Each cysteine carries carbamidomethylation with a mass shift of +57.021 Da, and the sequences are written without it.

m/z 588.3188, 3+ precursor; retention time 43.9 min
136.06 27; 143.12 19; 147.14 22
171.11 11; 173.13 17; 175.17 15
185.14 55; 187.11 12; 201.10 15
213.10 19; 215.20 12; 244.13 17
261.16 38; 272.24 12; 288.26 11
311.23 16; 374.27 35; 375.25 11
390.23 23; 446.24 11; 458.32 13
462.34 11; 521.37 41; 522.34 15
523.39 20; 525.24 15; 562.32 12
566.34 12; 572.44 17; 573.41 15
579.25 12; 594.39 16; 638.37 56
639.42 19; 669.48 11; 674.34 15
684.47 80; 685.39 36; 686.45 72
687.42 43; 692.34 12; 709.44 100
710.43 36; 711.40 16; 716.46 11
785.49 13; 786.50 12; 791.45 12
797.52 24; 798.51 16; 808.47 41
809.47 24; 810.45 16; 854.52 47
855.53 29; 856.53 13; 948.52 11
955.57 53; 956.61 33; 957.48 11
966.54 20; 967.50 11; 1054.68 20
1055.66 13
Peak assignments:
  136.06 immonium Y
  147.14 y1
  185.14 a2
  213.10 b2
  261.16 y2
  374.27 y3
  375.25 y3 13C
  446.24 b9-18^2
  521.37 y4
  522.34 y4 13C
  525.24 b5
  638.37 b6
  639.42 b6 13C
  684.47 y5
  685.39 y5 13C
  686.45 b13-18^2
  692.34 b7-17
  709.44 b7
  710.43 b7 13C
  797.52 y6
  808.47 b8
  809.47 b8 13C
  854.52 y7
  855.53 y7 13C
  948.52 b10-18
  955.57 y8
  956.61 y8 13C
  966.54 b10
  967.50 b10 13C
  1054.68 y9
  1055.66 y9 13C
Call: DPPTNLAVTGIYFLNK (prob. 99%)
Calculated mass: 1761.9301 Da
Precursor error: +2.5 ppm
Share of listed intensity explained: 67%
Bonds covered: 12 of 15
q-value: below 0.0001
Observed mass: 1761.935 Da

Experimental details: This one is from Nitrosopumilus maritimus SCM1. Conditions of this sample: strain: SCM1; material: whole cells; medium: trace metal clean medium with 1 mM ammonia. Proteolysis: trypsin. The peptides were measured on Orbitrap Fusion. Fragment m/z values are accurate only to about 0.5.